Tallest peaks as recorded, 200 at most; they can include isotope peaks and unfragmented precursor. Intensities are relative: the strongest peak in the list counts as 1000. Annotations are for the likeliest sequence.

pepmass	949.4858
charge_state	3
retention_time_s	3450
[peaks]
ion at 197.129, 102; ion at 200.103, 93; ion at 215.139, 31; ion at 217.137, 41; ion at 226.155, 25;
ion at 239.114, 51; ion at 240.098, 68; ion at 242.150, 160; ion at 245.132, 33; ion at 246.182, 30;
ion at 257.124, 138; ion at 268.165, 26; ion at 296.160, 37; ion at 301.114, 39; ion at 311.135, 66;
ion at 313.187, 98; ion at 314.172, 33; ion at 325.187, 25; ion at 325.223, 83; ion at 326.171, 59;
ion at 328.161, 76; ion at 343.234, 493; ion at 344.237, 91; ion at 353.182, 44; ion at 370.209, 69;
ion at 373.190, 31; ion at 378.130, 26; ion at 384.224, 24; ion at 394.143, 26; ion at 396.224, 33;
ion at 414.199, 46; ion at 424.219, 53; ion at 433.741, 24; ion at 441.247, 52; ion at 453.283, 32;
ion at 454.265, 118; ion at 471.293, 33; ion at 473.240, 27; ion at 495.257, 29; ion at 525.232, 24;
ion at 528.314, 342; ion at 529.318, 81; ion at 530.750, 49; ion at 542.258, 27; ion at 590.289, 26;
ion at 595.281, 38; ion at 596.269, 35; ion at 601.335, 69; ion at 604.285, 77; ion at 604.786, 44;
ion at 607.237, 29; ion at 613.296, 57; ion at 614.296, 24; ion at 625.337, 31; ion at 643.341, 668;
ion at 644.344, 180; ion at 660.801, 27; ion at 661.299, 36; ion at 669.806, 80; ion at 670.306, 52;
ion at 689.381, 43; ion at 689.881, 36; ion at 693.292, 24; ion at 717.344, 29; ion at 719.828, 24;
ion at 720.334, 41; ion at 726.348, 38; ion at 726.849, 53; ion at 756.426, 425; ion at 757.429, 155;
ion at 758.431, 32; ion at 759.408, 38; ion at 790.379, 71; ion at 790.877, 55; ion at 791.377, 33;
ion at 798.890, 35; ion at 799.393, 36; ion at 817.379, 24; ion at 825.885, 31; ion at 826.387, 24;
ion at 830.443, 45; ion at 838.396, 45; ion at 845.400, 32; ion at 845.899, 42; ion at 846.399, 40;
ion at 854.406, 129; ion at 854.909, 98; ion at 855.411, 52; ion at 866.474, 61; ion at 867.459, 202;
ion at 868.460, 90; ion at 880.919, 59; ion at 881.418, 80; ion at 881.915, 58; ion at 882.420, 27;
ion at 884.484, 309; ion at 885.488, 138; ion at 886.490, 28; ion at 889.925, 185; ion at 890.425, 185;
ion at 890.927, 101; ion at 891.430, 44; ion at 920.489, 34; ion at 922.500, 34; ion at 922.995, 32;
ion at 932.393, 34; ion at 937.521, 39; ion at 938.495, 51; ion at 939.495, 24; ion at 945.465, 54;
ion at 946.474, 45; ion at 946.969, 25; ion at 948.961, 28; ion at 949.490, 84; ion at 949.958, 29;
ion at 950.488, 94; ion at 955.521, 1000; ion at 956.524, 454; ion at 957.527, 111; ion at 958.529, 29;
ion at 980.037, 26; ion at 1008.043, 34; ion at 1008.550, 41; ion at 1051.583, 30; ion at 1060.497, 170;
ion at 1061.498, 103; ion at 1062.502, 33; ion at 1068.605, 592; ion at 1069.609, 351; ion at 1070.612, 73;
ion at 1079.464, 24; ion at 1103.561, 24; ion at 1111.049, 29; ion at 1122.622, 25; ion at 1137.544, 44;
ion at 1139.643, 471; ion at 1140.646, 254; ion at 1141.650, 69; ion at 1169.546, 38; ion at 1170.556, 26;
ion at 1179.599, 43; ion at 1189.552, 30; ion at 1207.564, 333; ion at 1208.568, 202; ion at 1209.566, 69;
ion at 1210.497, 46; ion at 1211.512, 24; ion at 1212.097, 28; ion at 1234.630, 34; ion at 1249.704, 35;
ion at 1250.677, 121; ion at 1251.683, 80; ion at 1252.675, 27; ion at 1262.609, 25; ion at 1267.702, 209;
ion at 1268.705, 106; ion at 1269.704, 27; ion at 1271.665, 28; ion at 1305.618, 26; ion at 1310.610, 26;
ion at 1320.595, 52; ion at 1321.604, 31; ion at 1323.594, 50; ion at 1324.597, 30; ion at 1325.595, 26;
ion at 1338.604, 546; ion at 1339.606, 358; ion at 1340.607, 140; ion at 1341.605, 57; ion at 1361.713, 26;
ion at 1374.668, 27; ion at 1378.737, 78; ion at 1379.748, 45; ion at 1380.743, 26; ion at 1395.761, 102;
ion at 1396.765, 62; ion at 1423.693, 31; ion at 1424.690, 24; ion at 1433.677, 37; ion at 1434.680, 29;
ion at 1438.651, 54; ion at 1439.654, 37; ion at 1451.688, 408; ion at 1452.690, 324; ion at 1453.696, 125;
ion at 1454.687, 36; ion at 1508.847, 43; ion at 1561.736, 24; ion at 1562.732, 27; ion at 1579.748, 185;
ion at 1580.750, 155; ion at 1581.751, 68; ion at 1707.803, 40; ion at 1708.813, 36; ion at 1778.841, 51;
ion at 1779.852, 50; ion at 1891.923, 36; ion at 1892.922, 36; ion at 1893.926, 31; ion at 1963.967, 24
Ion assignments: int PV (197.129) | int QA (200.103) | int ML-CO (217.137) | b2 (226.155) | int LQ (242.150) | int ML (245.132) | y2 (246.182) | int QQ (257.124) | int N[Deamidated]GQ (301.114) | int QAI (313.187) | int QPV (325.187) | b3 (325.223) | int PVE (326.171) | int QQA (328.161) | y3 (343.234) | y3 isotope (344.237) | int LQQ (370.209) | int MLQ (373.190) | int DDF (378.130) | int QAIA (384.224) | int DFM (394.143) | int QLN[Deamidated]G (414.199) | int LQQA (441.247) | y4-H2O (453.283) | b4 (454.265) | y4 (471.293) | b9(2+) (473.240) | y5 (528.314) | y5 isotope (529.318) | b10(2+) (530.750) | b11-H2O(2+) (595.281) | b5 (601.335) | b11(2+) (604.285) | b11(2+) isotope (604.786) | y6 (643.341) | y6 isotope (644.344) | b12-H2O(2+) (660.801) | b12-NH3(2+) (661.299) | b12(2+) (669.806) | b12(2+) isotope (670.306) | b13-H2O(2+) (717.344) | b13(2+) (726.348) | b13(2+) isotope (726.849) | y7 (756.426) | y7 isotope (757.429) | y7 2nd isotope (758.431) | b7 (759.408) | b14(2+) (790.379) | b14(2+) isotope (790.877) | b14(2+) 2nd isotope (791.377) | b8 (830.443) | b15-H2O(2+) (845.400) | b15-NH3(2+) (845.899) | b15-NH3(2+) isotope (846.399) | b15(2+) (854.406) | b15(2+) isotope (854.909) | b15(2+) 2nd isotope (855.411) | y8-NH3 (867.459) | y8-NH3 isotope (868.460) | b16-H2O(2+) (880.919) | b16-NH3(2+) (881.418) | b16-NH3(2+) isotope (881.915) | b16-NH3(2+) 2nd isotope (882.420) | y8 (884.484) | y8 isotope (885.488) | y8 2nd isotope (886.490) | b16(2+) (889.925) | b16(2+) isotope (890.425) | b16(2+) 2nd isotope (890.927) | b16(2+) 3rd isotope (891.430) | y9-NH3 (938.495) | y9-NH3 isotope (939.495) | b9 (945.465) | b9 isotope (946.474) | p(3+) (949.490) | y9 (955.521) | y9 isotope (956.524) | y9 2nd isotope (957.527) | y9 3rd isotope (958.529) | y10-NH3 (1051.583) | b10 (1060.497) | b10 isotope (1061.498) | b10 2nd isotope (1062.502) | y10 (1068.605) | y10 isotope (1069.609) | y10 2nd isotope (1070.612) | y11-NH3 (1122.622) | y11 (1139.643) | y11 isotope (1140.646) | y11 2nd isotope (1141.650) | b11-H2O (1189.552) | b11 (1207.564) | b11 isotope (1208.568) | b11 2nd isotope (1209.566) | y12-NH3 (1250.677) | y12-NH3 isotope (1251.683) | y12 (1267.702) | y12 isotope (1268.705) | y12 2nd isotope (1269.704) | a12 (1310.610) | b12-H2O (1320.595) | b12-H2O isotope (1321.604) | b12 (1338.604) | b12 isotope (1339.606) | b12 2nd isotope (1340.607) | b12 3rd isotope (1341.605) | y13-NH3 (1378.737) | y13-NH3 isotope (1379.748) | y13-NH3 2nd isotope (1380.743) | y13 (1395.761) | y13 isotope (1396.765) | a13 (1423.693) | a13 isotope (1424.690) | b13-H2O (1433.677) | b13-H2O isotope (1434.680) | b13 (1451.688) | b13 isotope (1452.690) | b13 2nd isotope (1453.696) | b13 3rd isotope (1454.687) | y14 (1508.847) | b14-H2O (1561.736) | b14-NH3 (1562.732) | b14 (1579.748) | b14 isotope (1580.750) | b14 2nd isotope (1581.751) | b15 (1707.803) | b15 isotope (1708.813) | b16 (1778.841) | b16 isotope (1779.852) | b17 (1891.923) | b17 isotope (1892.922) | b17 2nd isotope (1893.926)
Candidates, best first:
1. KPVEFGTADDFMLQQAIAQLN[Deamidated]GQPVK (almost certain)
Modifications: deamidation on N21; Elemental formula: C127H200N32O40S; Error: +1.2 ppm; Explained intensity: 86%; Backbone bonds with an ion: 22 of 25; Organism: Cupriavidus necator; Measured neutral mass: 2845.436 Da; Order taken from the database: K1-P2, G6-T7, V25-K26

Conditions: Sampled organism(s): Cupriavidus necator H16. Experimental condition: strain: H16 (DSM 428); genome: GCA_000009285.2; material: whole cells; setting: chemostat steady state; medium: minimal medium, ammonium limitation (fructose carbon source); dilution rate: 0.25 per hour. Protease: trypsin. Instrument: Q Exactive HF (fragmentation by HCD).